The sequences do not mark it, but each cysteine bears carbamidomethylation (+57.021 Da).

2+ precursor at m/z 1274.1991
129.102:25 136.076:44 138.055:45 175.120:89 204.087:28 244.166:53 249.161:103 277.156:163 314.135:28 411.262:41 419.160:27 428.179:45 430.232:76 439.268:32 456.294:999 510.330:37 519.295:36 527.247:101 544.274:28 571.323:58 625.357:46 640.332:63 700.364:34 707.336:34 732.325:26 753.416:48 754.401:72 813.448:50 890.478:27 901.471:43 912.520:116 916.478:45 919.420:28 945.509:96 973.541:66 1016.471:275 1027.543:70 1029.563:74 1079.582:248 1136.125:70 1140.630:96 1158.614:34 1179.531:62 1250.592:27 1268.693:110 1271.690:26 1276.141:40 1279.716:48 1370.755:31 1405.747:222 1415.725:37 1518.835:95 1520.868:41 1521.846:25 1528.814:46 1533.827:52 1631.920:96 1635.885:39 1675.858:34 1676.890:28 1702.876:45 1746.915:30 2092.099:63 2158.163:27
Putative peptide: YLLPDTNVLLHQIDVLEDPAIR - very strong
Mods: none
Elemental formula: C116H187N29O35
Precursor mass error: +3.6 ppm
Cleavages seen: 15 of 21
Precursor neutral mass: 2546.384 Da
Stretches of unproven order: Y1-L2, P4-D5, T6-V8, P19-I21
Peak assignments:
136.076,imm. Y
175.120,y1
249.161,a2
277.156,b2
314.135,PDT internal
428.179,PDTN internal
439.268,y4-NH3
456.294,y4
527.247,PDTNV internal
571.323,y5
640.332,PDTNVL internal
700.364,y6
813.448,y7
912.520,y8
916.478,b8
973.541,y17++
1027.543,y9
1029.563,b9
1079.582,y19++
1136.125,y20++
1140.630,y10
1268.693,y11
1279.716,b11
1405.747,y12
1518.835,y13
1520.868,b13
1631.920,y14
1635.885,b14
2092.099,b18
2158.163,y19

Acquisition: The biological material was derived from Homo sapiens. Sample details: material: bladder tissue; method: LC-MS/MS, Q Exactive HF. Tandem mass spectra were obtained by HCD.